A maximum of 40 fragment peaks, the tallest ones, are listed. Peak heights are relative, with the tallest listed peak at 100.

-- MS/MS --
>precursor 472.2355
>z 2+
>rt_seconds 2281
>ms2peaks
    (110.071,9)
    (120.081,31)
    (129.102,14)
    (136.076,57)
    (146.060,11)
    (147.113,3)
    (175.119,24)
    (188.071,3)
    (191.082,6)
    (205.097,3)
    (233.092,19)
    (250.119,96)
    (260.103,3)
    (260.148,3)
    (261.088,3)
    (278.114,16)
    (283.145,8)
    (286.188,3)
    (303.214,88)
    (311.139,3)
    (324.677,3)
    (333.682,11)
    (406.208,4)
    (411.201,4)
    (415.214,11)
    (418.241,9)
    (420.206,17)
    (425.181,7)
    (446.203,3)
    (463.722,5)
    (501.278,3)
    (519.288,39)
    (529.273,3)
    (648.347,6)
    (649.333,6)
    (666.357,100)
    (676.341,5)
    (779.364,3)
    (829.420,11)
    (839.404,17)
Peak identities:
- 175.119: y1
- 303.214: y2
- 418.241: y3
- 519.288: y4
- 260.148: y4(2+)
- 666.357: y5
- 333.682: y5(2+)
- 829.420: y6
- 415.214: y6(2+)
- 278.114: b2
- 425.181: b3
- 286.188: y2-NH3
- 501.278: y4-H2O
- 648.347: y5-H2O
- 649.333: y5-NH3
- 324.677: y5-H2O(2+)
- 406.208: y6-H2O(2+)
- 260.103: b2-H2O
- 261.088: b2-NH3
- 250.119: a2
- 463.722: precursor-NH3(2+)
- 283.145: int(YF-CO)
- 311.139: int(YF)
- 120.081: immonium F
- 136.076: immonium Y
Proposed sequence: NYFTDKR
Chance of being right: 99%
Modifications: none
Calculated mass: 942.4559 Da
Mass error: +0.5 ppm
Cleavages seen: 6 of 6
Order not shown by the fragments: none

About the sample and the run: The sample was digested using trypsin. Instrument: Orbitrap Exploris 480, HCD.